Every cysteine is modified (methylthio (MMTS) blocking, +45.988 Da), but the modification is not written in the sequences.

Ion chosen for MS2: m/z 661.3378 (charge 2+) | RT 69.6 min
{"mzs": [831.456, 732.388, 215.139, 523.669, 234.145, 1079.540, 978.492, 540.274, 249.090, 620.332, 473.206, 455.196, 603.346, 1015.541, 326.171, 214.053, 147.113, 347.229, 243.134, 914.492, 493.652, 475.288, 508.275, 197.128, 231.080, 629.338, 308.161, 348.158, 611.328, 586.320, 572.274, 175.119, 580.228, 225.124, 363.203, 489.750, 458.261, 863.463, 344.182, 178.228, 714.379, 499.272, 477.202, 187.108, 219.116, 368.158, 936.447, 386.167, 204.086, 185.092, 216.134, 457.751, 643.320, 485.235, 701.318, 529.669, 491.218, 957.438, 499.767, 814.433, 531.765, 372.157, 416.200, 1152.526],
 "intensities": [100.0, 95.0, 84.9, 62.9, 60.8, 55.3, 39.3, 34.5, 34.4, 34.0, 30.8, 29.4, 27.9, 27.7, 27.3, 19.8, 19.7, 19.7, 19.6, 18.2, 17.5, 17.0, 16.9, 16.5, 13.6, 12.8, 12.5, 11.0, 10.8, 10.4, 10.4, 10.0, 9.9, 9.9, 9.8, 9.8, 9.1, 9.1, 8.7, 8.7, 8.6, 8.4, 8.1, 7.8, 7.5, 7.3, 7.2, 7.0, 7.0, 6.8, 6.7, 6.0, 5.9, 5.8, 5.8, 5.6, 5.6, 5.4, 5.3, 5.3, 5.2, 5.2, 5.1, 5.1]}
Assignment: EITM[Oxidation]VEQQISK
Confidence in the match: high
Chemical formula: C55H96N14O21S
Monoisotopic mass: 1320.6595 Da
Precursor error: +1.2 ppm
Matched intensity: 73%
Source protein: Nuclear receptor corepressor 2 (Ncor2, Q9WU42)
Location: 182-192
Taxon: Mus musculus
Precursor neutral mass: 1320.661 Da
Residues the ladder does not order: E1-I2
Peaks accounted for: y7 = 831.456, y6 = 732.388, a2 = 215.139, y2 = 234.145, y9 = 1079.540, y8 = 978.492, y9++ = 540.274, internal TM[Oxidation] = 249.090, b4-H2O = 473.206, y5 = 603.346, y9-CH4SO = 1015.541, b3-H2O = 326.171, y1 = 147.113, y3 = 347.229, b2 = 243.134, y8-CH4SO = 914.492, y4 = 475.288, y9-CH4SO++ = 508.275, internal TM[Oxidation]-H2O = 231.080, precursor-CH4SO++ = 629.338, internal TM[Oxidation]V = 348.158, y5-NH3 = 586.320, b5-H2O = 572.274, b2-H2O = 225.124, y8++ = 489.750, y4-NH3 = 458.261, b3 = 344.182, y6-H2O = 714.379, internal TM[Oxidation]VE = 477.202, internal EQQ-H2O = 368.158, internal EQQ = 386.167, y2-H2O = 216.134, y8-CH4SO++ = 457.751, internal VEQQ = 485.235, b6-H2O = 701.318, b4 = 491.218, b8-H2O = 957.438, y7-NH3 = 814.433, y9-NH3++ = 531.765

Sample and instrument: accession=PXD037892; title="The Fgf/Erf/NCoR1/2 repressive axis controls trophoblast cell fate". Organism(s): Mus musculus. The peptides result from digestion with trypsin. For these spectra the fragmentation method was HCD.